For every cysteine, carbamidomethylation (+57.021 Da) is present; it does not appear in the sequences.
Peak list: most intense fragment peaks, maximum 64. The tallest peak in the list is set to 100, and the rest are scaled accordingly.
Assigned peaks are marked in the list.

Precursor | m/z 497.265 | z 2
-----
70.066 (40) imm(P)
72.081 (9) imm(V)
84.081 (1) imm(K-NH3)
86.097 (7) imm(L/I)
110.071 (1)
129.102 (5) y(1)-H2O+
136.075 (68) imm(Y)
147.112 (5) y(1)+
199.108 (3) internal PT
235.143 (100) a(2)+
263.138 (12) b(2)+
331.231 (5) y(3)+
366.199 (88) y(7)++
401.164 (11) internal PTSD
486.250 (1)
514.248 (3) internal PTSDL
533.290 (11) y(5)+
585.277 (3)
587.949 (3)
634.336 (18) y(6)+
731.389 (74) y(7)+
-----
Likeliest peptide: YVPTSDLAK 0.99
Molecular formula: C45H72N10O15; Matched intensity: 98%; Cleavages seen: 5 of 8; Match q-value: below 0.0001; Protein match: Helicase HerA central domain-containing protein (PP_4448, Q88EL4); Residues: 448-456; Species: Pseudomonas putida; Order taken from the database: Y1-V2, S5-D6, L7-A8

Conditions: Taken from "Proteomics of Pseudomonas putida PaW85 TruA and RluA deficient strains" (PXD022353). The sample derives from Pseudomonas putida KT2440. The proteins underwent trypsin digestion. Acquisition was done on LTQ Orbitrap XL.